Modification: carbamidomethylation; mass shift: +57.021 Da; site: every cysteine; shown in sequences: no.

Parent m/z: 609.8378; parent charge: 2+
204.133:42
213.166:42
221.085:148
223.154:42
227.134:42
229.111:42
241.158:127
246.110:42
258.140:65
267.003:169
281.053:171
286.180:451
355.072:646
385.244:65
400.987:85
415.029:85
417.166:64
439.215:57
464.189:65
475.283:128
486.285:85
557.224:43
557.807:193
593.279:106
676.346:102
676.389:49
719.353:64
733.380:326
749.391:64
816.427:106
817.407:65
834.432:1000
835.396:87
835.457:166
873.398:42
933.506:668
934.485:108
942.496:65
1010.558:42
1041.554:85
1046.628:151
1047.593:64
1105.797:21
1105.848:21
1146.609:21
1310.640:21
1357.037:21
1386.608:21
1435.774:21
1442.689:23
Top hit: TAIVTGSNTGIGK, probability 90%
PTMs: none | Formula: C51H91N15O19 | Calculated mass: 1217.6616 Da | Mass error: -0.4 ppm | Bond coverage: 5 of 12 | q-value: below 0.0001 | Residues whose order the peaks leave open: T1-I3, G6-N8, T9-I11, G12-K13
Annotated peaks:
204.133:42 "y2+"
213.166:42 "unassigned"
221.085:148 "unassigned"
223.154:42 "unassigned"
227.134:42 "unassigned"
229.111:42 "unassigned"
241.158:127 "unassigned"
246.110:42 "unassigned"
258.140:65 "unassigned"
267.003:169 "unassigned"
281.053:171 "unassigned"
286.180:451 "b3+"
355.072:646 "unassigned"
385.244:65 "b4+"
400.987:85 "unassigned"
415.029:85 "unassigned"
417.166:64 "unassigned"
439.215:57 "unassigned"
464.189:65 "unassigned"
475.283:128 "y5+"
486.285:85 "b5+"
557.224:43 "unassigned"
557.807:193 "unassigned"
593.279:106 "unassigned"
676.346:102 "unassigned"
676.389:49 "unassigned"
719.353:64 "unassigned"
733.380:326 "y8+"
749.391:64 "unassigned"
816.427:106 "y9-H2O+"
817.407:65 "y9-NH3+"
834.432:1000 "y9+"
835.396:87 "unassigned"
835.457:166 "unassigned"
873.398:42 "unassigned"
933.506:668 "y10+"
934.485:108 "unassigned"
942.496:65 "unassigned"
1010.558:42 "unassigned"
1041.554:85 "unassigned"
1046.628:151 "unassigned"
1047.593:64 "unassigned"
1105.797:21 "unassigned"
1105.848:21 "unassigned"
1146.609:21 "unassigned"
1310.640:21 "unassigned"
1357.037:21 "unassigned"
1386.608:21 "unassigned"
1435.774:21 "unassigned"
1442.689:23 "unassigned"

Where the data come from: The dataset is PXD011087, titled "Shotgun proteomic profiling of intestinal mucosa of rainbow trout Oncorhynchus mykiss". The sample is from Oncorhynchus mykiss. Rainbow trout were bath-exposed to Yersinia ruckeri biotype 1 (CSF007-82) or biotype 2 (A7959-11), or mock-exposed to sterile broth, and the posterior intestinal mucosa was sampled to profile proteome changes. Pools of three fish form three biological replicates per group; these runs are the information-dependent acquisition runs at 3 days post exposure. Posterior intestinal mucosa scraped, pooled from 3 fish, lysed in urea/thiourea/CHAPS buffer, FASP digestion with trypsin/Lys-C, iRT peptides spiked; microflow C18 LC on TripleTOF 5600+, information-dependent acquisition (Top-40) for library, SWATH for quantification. Sample details: material: posterior intestinal mucosa; treatment: Yersinia ruckeri biotype 2 (A7959-11) bath exposure; time: 3 days post exposure; extract: FASP tryptic digest. Protein digestion was performed with trypsin. Acquired on TripleTOF 5600.